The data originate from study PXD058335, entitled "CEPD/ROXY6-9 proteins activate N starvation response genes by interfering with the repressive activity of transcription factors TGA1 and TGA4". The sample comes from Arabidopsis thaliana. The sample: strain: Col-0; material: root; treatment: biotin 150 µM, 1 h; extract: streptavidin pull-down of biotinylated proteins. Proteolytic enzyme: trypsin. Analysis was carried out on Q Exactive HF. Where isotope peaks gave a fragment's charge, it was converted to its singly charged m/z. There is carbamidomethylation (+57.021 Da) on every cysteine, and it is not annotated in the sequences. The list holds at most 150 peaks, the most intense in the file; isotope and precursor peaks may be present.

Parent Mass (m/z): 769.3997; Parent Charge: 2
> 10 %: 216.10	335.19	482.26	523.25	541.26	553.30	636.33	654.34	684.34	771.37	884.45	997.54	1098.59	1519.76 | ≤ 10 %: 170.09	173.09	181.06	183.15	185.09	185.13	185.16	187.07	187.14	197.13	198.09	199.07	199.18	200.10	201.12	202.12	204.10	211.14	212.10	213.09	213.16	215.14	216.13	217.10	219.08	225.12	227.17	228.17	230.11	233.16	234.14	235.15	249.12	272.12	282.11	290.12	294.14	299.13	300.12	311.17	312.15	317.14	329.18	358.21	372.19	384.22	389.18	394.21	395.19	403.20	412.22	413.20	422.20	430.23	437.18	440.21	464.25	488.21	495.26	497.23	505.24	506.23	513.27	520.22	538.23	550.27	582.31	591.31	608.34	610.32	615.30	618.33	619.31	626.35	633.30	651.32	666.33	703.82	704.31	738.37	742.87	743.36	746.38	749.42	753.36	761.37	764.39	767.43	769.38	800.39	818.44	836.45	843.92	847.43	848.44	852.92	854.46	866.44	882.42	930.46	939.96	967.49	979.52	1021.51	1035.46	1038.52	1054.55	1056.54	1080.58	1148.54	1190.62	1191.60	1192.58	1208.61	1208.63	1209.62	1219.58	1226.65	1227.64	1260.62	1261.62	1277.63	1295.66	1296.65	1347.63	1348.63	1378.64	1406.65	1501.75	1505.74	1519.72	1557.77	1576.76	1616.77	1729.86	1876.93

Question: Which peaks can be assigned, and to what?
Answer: 234.14 (y2), 335.19 (y3), 482.26 (y4), 553.30 (y5), 684.34 (y6), 771.37 (y7), 884.45 (y8), 997.54 (y9), 1098.59 (y10), 1226.65 (y11), 225.12 (b2), 312.15 (b3), 440.21 (b4), 541.26 (b5), 654.34 (b6), 767.43 (b7), 854.46 (b8), 1056.54 (b10), 216.13 (y2-18), 464.25 (y4-18), 666.33 (y6-18), 753.36 (y7-18), 866.44 (y8-18), 979.52 (y9-18), 1080.58 (y10-18), 1208.63 (y11-18), 1295.66 (y12-18), 294.14 (b3-18), 422.20 (b4-18), 523.25 (b5-18), 636.33 (b6-18), 749.42 (b7-18), 836.45 (b8-18), 967.49 (b9-18), 1038.52 (b10-18), 197.13 (a2), 412.22 (a4), 513.27 (a5), 626.35 (a6), 187.14 (internal TL-28), 198.09 (internal SQ-18), 199.18 (internal LI-28), 201.12 (internal LS), 202.12 (internal QT-28), 212.10 (internal QT-18), 215.14 (internal TL), 216.10 (internal SQ), 219.08 (internal SM), 227.17 (internal LI), 230.11 (internal QT), 249.12 (internal FT), 290.12 (internal SMA), 299.13 (internal SQT-18), 311.17 (internal LSQ-18), 317.14 (internal SQT), 329.18 (internal LSQ), 403.20 (internal ISMA), 430.23 (internal LSQT), 437.18 (internal SMAF), 217.10 (internal SQ 13C), 235.15 (y2 13C)

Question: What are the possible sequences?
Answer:
1. [Gln->pyro-Glu]-QLSQTLISMAFTSK: 0.99

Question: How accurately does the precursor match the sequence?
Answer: m/z (calc) = 769.4002; error = -0.6 ppm.

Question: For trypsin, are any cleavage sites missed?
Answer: Zero.

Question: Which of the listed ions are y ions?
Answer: y2, y3, y4, y5, y6, y7, y8, y9, y10 and y11.